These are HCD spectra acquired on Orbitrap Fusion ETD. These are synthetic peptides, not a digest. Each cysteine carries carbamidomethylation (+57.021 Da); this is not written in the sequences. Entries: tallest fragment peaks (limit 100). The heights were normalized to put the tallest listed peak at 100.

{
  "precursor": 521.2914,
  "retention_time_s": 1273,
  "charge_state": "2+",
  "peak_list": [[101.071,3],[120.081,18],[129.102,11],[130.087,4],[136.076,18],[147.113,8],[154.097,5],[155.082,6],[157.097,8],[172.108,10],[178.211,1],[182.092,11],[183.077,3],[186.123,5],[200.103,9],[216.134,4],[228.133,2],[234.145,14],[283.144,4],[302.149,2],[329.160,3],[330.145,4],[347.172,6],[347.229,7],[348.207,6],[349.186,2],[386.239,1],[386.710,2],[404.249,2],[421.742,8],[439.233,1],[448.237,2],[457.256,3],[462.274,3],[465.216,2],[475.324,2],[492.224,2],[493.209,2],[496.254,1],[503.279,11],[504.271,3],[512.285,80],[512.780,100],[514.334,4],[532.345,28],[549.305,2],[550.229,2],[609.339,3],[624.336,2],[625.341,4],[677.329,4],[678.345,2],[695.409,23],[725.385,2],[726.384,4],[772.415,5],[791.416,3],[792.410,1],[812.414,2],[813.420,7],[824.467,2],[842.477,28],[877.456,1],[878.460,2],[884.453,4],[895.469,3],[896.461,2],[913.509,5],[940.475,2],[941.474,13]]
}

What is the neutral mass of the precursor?
With 1.00728 as the proton mass, (m/z − 1.00728) × 2 = 1040.568 Da.

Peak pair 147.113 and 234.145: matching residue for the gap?
gap=87.032; residue=serine (S); residue mass=87.032

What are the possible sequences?
QAFYGKLSK
Probability: 99%

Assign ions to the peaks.
147.113 y1 | 234.145 y2 | 347.229 y3 | 475.324 y4 | 532.345 y5 | 695.409 y6 | 348.207 y6(2+) | 842.477 y7 | 421.742 y7(2+) | 913.509 y8 | 457.256 y8(2+) | 200.103 b2 | 347.172 b3 | 895.469 b8 | 448.237 b8(2+) | 129.102 y1-H2O | 130.087 y1-NH3 | 216.134 y2-H2O | 514.334 y5-H2O | 824.467 y7-H2O | 182.092 b2-H2O | 183.077 b2-NH3 | 329.160 b3-H2O | 330.145 b3-NH3 | 492.224 b4-H2O | 493.209 b4-NH3 | 550.229 b5-NH3 | 791.416 b7-NH3 | 877.456 b8-H2O | 439.233 b8-H2O(2+) | 101.071 a1 | 172.108 a2 | 512.285 p-H2O(2+) | 512.780 p-NH3(2+) | 186.123 int GK | 349.186 int YGK | 386.239 int GKLS | 462.274 int YGKL | 496.254 int FYGK | 120.081 imm. F | 136.076 imm. Y | 792.410 b7-NH3 13C | 896.461 b8 13C

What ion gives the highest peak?
The m/z 512.780 peak is p-NH3(2+), meaning the whole peptide after loss of ammonia.

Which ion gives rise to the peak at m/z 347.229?
The ion y3 accounts for m/z 347.229: the last 3 residues (LSK), charge 1+.